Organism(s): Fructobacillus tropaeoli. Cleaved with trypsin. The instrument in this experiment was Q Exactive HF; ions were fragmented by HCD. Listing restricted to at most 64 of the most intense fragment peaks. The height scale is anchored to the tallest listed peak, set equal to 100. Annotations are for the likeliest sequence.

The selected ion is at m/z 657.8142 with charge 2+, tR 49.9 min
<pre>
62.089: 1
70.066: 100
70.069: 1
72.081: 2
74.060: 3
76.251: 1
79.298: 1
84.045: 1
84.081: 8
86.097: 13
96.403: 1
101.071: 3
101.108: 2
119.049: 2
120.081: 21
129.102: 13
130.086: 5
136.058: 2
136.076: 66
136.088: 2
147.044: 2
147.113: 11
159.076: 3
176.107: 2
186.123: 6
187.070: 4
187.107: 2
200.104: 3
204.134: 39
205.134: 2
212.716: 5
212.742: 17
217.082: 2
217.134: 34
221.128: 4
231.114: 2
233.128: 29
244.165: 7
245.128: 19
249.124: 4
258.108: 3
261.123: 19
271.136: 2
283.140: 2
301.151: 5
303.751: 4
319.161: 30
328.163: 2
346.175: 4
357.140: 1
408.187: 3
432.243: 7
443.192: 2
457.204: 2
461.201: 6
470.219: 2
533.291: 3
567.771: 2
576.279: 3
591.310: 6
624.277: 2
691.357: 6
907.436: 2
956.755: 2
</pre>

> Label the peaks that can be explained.
- 147.11: y1+
- 204.13: y2+
- 319.16: y3+
- 432.24: y4+
- 533.29: y5+
- 691.36: y7+
- 907.44: y9+
- 576.28: y11++
- 261.12: b2+
- 408.19: b3+
- 624.28: b5+
- 129.10: y1-H2O+
- 130.09: y1-NH3+
- 186.12: y2-H2O+
- 187.11: y2-NH3+
- 301.15: y3-H2O+
- 567.77: y11-NH3++
- 233.13: a2+
- 159.08: GT internal
- 217.08: TD internal
- 217.13: PF-CO internal
- 221.13: FT-CO internal
- 231.11: FT-H2O internal
- 245.13: PF internal
- 249.12: FT internal
- 328.16: PFT-H2O internal
- 346.18: PFT internal
- 461.20: PFTD internal
- 70.07: P immonium
- 74.06: T immonium
- 84.08: K-NH3 immonium
- 86.10: L/I immonium
- 101.11: K immonium
- 120.08: F immonium
- 136.08: Y immonium

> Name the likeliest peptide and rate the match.
YPFTDGTTLN(+0.98)GK
Confidence: 0.99

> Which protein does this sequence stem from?
Valine--tRNA ligase (valS, A0A3F3GZL7), residues 211 to 222.

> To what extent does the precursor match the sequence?
The theoretical value, m/z 657.8143, yields a relative error of -0.1 ppm.

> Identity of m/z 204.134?
The peak at m/z 204.134 is the ion y2+, which here means the last 2 residues (GK), charge 1+.